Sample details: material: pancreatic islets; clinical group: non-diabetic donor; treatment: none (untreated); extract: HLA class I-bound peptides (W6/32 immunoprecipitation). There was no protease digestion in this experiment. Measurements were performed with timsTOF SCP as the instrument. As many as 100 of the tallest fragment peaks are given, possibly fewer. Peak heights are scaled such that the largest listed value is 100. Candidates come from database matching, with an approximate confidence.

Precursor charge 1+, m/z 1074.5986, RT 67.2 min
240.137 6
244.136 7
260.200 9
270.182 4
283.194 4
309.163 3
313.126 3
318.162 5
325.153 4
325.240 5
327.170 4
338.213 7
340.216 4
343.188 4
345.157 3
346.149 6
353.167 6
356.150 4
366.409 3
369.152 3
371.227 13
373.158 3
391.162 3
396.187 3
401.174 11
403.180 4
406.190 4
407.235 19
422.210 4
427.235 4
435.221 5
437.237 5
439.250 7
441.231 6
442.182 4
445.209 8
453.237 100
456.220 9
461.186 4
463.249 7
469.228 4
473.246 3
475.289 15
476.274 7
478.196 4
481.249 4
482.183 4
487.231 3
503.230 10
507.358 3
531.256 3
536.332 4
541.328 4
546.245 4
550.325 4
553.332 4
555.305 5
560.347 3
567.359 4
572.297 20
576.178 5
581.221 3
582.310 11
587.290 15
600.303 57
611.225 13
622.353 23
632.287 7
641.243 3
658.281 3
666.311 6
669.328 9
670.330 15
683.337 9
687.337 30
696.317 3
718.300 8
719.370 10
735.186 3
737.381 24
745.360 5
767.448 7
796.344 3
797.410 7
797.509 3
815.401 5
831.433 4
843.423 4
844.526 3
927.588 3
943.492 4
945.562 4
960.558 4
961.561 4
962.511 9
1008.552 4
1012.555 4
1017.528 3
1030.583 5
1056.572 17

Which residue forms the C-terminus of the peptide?
L/I = leucine or isoleucine.

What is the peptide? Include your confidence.
[Gln->pyro-Glu]-QLLDFSQKL, probability 99%

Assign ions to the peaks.
b4 at 453.237, b5 at 600.303, b6 at 687.337, y6 at 737.381, y5 at 622.353, parent-18 at 1056.572, b6-17 at 670.330, y4 at 475.289, b5-18 at 582.310, y6-18 at 719.370, b6-18 at 669.328, y2 at 260.200, b3 at 338.213, b7 at 815.401, b4-18 at 435.221, int. DFSQ at 478.196, b8 at 943.492, y8-18 at 945.562

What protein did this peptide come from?
Exportin-1 (XPO1, O14980), residues 15 to 23.